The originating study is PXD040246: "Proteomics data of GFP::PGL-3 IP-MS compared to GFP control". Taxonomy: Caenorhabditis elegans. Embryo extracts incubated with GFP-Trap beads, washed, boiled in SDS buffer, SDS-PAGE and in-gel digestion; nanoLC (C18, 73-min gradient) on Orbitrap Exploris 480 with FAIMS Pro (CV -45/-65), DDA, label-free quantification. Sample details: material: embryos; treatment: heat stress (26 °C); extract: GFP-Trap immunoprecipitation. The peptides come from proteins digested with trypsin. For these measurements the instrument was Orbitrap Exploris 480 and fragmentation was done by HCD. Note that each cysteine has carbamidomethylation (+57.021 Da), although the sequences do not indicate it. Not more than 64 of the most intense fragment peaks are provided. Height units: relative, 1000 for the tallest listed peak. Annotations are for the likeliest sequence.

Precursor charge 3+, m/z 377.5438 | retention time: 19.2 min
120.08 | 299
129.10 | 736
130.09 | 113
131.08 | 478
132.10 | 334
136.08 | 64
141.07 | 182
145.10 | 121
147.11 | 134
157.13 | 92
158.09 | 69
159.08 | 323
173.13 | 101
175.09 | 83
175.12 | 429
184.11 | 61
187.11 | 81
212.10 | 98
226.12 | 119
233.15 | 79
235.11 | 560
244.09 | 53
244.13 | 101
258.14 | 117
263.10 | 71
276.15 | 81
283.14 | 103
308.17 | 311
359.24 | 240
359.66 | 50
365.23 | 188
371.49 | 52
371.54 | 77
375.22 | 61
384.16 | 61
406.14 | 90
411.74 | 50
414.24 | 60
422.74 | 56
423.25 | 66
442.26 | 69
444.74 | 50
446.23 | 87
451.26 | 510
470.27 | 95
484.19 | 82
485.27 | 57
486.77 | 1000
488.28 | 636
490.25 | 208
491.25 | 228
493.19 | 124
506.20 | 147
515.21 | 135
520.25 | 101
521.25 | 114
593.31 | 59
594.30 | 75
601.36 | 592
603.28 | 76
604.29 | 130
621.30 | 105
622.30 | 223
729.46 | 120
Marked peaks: 486.77 (y(9)^2+); 488.28 (y(4)); 601.36 (y(5)); 451.26 (y(8)^2+); 131.08 (a(2)); 175.12 (y(1)); 159.08 (b(2)); 359.24 (y(3)); 365.23 (y(6)^2+); 141.07 (b(2)-H2O); 729.46 (y(6)); 244.13 (DK internal); 212.10 (b(3)-H2O); 470.27 (y(4)-H2O); 371.54 (prec-H2O^3+); 158.09 (y(1)-NH3); 414.24 (y(7)-NH3^2+); 422.74 (y(7)^2+); 244.09 (AGD internal)
Call: GTAGDKIEALR
P(correct): 99%
Bonds covered: 8 of 10 | Neutral mass: 1129.610 Da